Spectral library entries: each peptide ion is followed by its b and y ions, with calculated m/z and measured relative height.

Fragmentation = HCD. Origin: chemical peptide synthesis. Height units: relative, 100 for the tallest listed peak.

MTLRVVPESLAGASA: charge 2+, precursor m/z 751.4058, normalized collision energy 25
177.087 <28>[y2] 233.095 <1>[b2] 248.124 <6>[y3]
305.146 <8>[y4] 376.183 <13>[y5] 463.760 <2>[b8²⁺]
489.267 <6>[y6] 502.281 <2>[b4] 507.276 <19>[b9²⁺]
563.818 <23>[b10²⁺] 576.299 <2>[y7] 578.820 <5>[y12²⁺]
599.337 <42>[b11²⁺] 601.349 <6>[b5] 627.847 <76>[b12²⁺]
663.366 <41>[b13²⁺] 700.417 <100>[b6] 706.882 <22>[b14²⁺]
802.394 <39>[y9] 901.463 <2>[y10] 926.513 <10>[b8]
1013.545 <19>[b9] 1126.629 <23>[b10] 1197.666 <29>[b11]
1254.688 <12>[b12] 1325.725 <13>[b13]

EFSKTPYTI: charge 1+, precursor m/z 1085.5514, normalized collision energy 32
233.150 <8>[y2] 277.118 <11>[b2] 364.150 <11>[b3]
396.213 <5>[y3] 492.245 <25>[b4] 493.266 <31>[y4]
593.293 <100>[b5] 594.313 <20>[y5] 690.346 <4>[b6]
722.408 <6>[y6] 809.440 <6>[y7] 853.409 <5>[b7]
954.457 <4>[b8]

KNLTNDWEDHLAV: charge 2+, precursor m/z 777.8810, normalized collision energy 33
118.086 <6>[y1] 189.123 <8>[y2] 243.145 <14>[b2]
302.207 <2>[y3] 356.229 <15>[b3] 439.266 <18>[y4]
457.277 <7>[b4] 501.238 <3>[b8²⁺] 554.293 <11>[y5]
571.320 <6>[b5] 627.281 <100>[b10²⁺] 683.823 <25>[b11²⁺]
686.347 <17>[b6] 719.341 <20>[b12²⁺] 869.415 <6>[y7]
872.426 <4>[b7] 984.442 <9>[y8] 1001.469 <7>[b8]
1098.485 <9>[y9] 1116.496 <51>[b9] 1199.533 <8>[y10]
1253.555 <8>[b10] 1312.617 <4>[y11] 1426.660 <5>[y12]

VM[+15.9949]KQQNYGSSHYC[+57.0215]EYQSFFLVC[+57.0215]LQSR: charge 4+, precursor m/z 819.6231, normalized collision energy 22
175.119 <6>[y1] 247.111 <3>[b2] 262.151 <24>[y2]
332.166 <14>[y5²⁺] 373.187 <3>[b6²⁺] 381.700 <24>[y6²⁺]
390.210 <26>[y3] 438.242 <16>[y7²⁺] 503.294 <28>[y4]
511.776 <14>[y8²⁺] 576.908 <2>[b14³⁺] 585.310 <5>[y9²⁺]
631.323 <6>[b5] 663.324 <100>[y5] 673.949 <15>[b16³⁺]
692.856 <2>[y11²⁺] 702.960 <16>[b17³⁺] 745.366 <2>[b6]
751.982 <5>[b18³⁺] 762.393 <89>[y6] 801.005 <26>[b19³⁺]
838.700 <14>[b20³⁺] 864.859 <6>[b14²⁺] 871.723 <7>[b21³⁺]
875.477 <46>[y7] 946.391 <14>[b15²⁺] 1010.420 <15>[b16²⁺]
1022.545 <30>[y8] 1034.458 <3>[b25³⁺] 1053.936 <20>[b17²⁺]
1127.470 <37>[b18²⁺] 1169.614 <4>[y9] 1201.004 <33>[b19²⁺]
1256.646 <6>[y10] 1257.546 <18>[b20²⁺] 1307.080 <7>[b21²⁺]

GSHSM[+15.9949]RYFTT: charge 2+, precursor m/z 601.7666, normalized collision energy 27
120.066 <12>[y1] 221.113 <22>[y2] 282.120 <29>[b3]
336.648 <4>[b6²⁺] 369.152 <11>[b4] 418.179 <15>[b7²⁺]
491.714 <64>[b8²⁺] 529.740 <90>[y8²⁺] 542.237 <100>[b9²⁺]
573.256 <10>[y9²⁺] 672.288 <5>[b6] 687.346 <8>[y5]
834.381 <15>[y6] 835.352 <13>[b7] 921.413 <66>[y7]
982.420 <27>[b8] 1058.472 <5>[y8] 1083.468 <4>[b9]